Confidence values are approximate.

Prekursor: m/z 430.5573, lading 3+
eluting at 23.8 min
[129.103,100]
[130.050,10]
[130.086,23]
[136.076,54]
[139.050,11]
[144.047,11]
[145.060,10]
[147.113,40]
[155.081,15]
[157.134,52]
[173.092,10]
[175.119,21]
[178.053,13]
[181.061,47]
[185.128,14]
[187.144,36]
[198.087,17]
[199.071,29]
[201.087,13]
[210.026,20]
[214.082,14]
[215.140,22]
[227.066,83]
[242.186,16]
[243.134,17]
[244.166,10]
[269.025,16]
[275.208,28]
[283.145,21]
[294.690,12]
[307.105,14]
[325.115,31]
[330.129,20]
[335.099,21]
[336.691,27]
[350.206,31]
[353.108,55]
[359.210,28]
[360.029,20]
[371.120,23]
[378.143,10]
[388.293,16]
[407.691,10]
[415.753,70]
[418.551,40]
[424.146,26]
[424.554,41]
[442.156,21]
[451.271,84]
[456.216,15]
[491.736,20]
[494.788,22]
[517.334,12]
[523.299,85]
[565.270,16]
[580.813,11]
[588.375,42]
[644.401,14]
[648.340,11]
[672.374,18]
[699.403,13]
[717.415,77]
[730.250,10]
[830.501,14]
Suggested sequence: EDGSAIEAEIKK
Est. probability: 0.99
Modified residues: none
Theoretical neutral mass: 1288.6511 Da
Error: -0.8 ppm
Share of listed intensity explained: 60%
Bonds covered: 11 of 11
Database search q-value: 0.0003
Observed mass: 1288.650 Da
Order taken from the database: none
Assigned peaks:
[129.103,100] y1-H2O+
[130.050,10] n/a
[130.086,23] y1-NH3+
[136.076,54] n/a
[139.050,11] n/a
[144.047,11] n/a
[145.060,10] int GS
[147.113,40] y1+
[155.081,15] n/a
[157.134,52] int AI-CO
[173.092,10] int EA-CO
[175.119,21] n/a
[178.053,13] n/a
[181.061,47] n/a
[185.128,14] int AI
[187.144,36] n/a
[198.087,17] n/a
[199.071,29] n/a
[201.087,13] int EA
[210.026,20] n/a
[214.082,14] n/a
[215.140,22] int IE-CO
[227.066,83] b2-H2O+
[242.186,16] int IK
[243.134,17] int IE
[244.166,10] n/a
[269.025,16] n/a
[275.208,28] y2+
[283.145,21] n/a
[294.690,12] y5++
[307.105,14] n/a
[325.115,31] n/a
[330.129,20] int EAE
[335.099,21] n/a
[336.691,27] n/a
[350.206,31] y6-H2O++
[353.108,55] n/a
[359.210,28] y6++
[360.029,20] n/a
[371.120,23] b4-H2O+
[378.143,10] n/a
[388.293,16] y3+
[407.691,10] n/a
[415.753,70] y7++
[418.551,40] n/a
[424.146,26] n/a
[424.554,41] prec-H2O+++
[442.156,21] b5-H2O+
[451.271,84] y8++
[456.216,15] n/a
[491.736,20] n/a
[494.788,22] y9++
[517.334,12] y4+
[523.299,85] y10++
[565.270,16] n/a
[580.813,11] y11++
[588.375,42] y5+
[644.401,14] n/a
[648.340,11] n/a
[672.374,18] n/a
[699.403,13] y6-H2O+
[717.415,77] y6+
[730.250,10] n/a
[830.501,14] y7+

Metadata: Sample origin: Dictyostelium discoideum. Recorded for this sample: strain: AX3; genotype: wild type; treatment: immunoprecipitation with anti-O-Ser-fucose antibody; extract: anti-FOS immunoprecipitate. Proteins were cut into peptides with trypsin. Mass spectrometer Q Exactive Plus, fragmentation HCD.